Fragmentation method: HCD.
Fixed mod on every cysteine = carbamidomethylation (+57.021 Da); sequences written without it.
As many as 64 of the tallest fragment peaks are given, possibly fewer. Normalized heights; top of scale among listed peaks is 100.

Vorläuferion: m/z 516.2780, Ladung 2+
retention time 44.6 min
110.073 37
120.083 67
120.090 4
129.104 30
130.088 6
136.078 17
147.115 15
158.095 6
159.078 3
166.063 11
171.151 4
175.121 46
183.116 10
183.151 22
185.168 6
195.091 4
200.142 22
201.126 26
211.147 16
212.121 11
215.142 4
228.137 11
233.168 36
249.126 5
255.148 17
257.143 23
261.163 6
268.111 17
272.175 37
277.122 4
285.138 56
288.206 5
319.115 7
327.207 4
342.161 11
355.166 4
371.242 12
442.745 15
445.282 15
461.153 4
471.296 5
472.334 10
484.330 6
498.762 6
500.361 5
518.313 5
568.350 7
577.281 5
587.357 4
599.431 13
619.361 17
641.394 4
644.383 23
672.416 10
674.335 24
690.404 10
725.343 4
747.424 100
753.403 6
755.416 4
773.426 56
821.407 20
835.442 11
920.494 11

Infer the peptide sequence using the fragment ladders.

The precursor's neutral mass is 1030.541 Da, given m/z 516.2780 and charge 2+.

From the C-terminus, the y series, with water plus one proton (19.018) as its origin:
y1 175.121: +156.103 = R
y2 272.175: +97.054 = P
y3 371.242: +99.067 = V
y4 518.313: +147.071 = F
y5 619.361: +101.048 = T
y6 690.404: +71.043 = A
y7 747.424: +57.020 = G
Subtract the last y ion from the whole peptide (MH+): 284.12 = perhaps F + H (order unknown)

b ladder (N-terminus first), start = proton (1.007):
b2 285.138: +284.131 = perhaps F + H (order unknown)
b3 342.161: +57.023 = G

Sequence with mass gaps: [284.131 Da]GATFVPR.

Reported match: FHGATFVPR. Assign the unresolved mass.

284.131: FH, 284.127 by calculation
Whole peptide: calculated 1030.535 Da, measured 1030.541.

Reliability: very strong, 99%
Peak annotations: 175.121 y1, 272.175 y2, 371.242 y3, 518.313 y4, 619.361 y5, 690.404 y6, 747.424 y7, 442.745 y8++, 285.138 b2, 342.161 b3, 158.095 y1-NH3, 255.148 y2-NH3, 257.143 a2, 195.091 int(HG), 249.126 int(TF), 110.073 Imm-H, 120.083 Imm-F